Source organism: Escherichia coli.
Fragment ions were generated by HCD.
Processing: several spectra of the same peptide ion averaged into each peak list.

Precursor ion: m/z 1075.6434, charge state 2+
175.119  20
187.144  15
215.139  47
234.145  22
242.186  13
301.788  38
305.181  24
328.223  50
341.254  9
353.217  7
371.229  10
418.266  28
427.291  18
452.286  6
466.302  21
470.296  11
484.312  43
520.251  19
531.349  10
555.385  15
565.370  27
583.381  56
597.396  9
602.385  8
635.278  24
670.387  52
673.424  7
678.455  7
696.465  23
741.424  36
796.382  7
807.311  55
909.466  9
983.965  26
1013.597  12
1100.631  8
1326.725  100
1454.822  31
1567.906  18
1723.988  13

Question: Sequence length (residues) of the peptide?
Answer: 22 residues in total.

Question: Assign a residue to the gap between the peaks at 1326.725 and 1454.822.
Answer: With a residue mass of 128.095, lysine (K) matches the gap of 128.097.

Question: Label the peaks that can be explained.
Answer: 234.145 [y2 +SK], 305.181 [y3 +A], 418.266 [y4 +L], 531.349 [y5 +I], 602.385 [y6 +A], 673.424 [y7 +A], 1013.597 [y11], 1100.631 [y12 +S], 1326.725 [y14 +PE], 1454.822 [y15 +K], 1567.906 [y16 +I], 1723.988 [y18 +GV], 215.139 [b2 +TL], 328.223 [b3 +L], 427.291 [b4 +V], 484.312 [b5 +G], 583.381 [b6 +V], 696.465 [b7 +I], 466.302 [b5-H2O], 565.370 [b6-H2O], 678.455 [b7-H2O], 187.144 [a2], 555.385 [a6], 242.186 [internal-IK], 341.254 [internal-VIK]

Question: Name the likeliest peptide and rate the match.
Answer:
* TLLVGVIKPESPATAAAILASK - high, 99%

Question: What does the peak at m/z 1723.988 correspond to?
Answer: The ion y18 gives the peak at m/z 1723.988; it corresponds to the last 18 residues (GVIKPESPATAAAILASK), charge 1+.

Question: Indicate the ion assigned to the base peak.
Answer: For m/z 1326.725, the assignment is y14: the last 14 residues (PESPATAAAILASK), charge 1+.